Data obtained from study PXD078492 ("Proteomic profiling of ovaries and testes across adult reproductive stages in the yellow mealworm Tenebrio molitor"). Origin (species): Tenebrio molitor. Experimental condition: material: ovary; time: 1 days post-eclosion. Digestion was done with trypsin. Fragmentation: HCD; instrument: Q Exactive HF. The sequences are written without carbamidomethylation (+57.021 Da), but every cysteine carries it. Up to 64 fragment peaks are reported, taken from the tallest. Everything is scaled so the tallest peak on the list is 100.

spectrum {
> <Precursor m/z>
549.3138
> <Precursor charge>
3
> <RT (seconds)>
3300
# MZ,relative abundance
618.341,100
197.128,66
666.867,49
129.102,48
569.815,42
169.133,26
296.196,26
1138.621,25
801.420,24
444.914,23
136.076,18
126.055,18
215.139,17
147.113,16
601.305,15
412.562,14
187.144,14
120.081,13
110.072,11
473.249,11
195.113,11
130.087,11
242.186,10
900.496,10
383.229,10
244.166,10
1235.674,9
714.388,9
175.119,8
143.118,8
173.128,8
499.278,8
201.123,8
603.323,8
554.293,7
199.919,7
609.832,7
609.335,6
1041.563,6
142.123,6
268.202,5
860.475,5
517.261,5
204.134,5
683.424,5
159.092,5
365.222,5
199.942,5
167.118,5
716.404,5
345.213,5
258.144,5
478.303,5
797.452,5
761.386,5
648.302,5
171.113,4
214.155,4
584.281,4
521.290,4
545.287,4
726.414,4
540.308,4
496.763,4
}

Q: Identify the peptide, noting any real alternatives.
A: LTVPPPSGVDRPVSPK (confidence 99%)

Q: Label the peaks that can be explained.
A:
y12++: 618.341
b2-H2O: 197.128
y13++: 666.867
y1-H2O: 129.102
y11++: 569.815
b3-H2O: 296.196
y11: 1138.621
y13+++: 444.914
b2: 215.139
y1: 147.113
a2: 187.144
int. PP: 195.113
y1-NH3: 130.087
y2: 244.166
y12: 1235.674
int. TV-CO: 173.128
int. TV: 201.123
y12-NH3++: 609.832
y12-H2O++: 609.335
y10: 1041.563
y6: 683.424
int. PP-CO: 167.118
y14++: 716.404
y10++: 521.290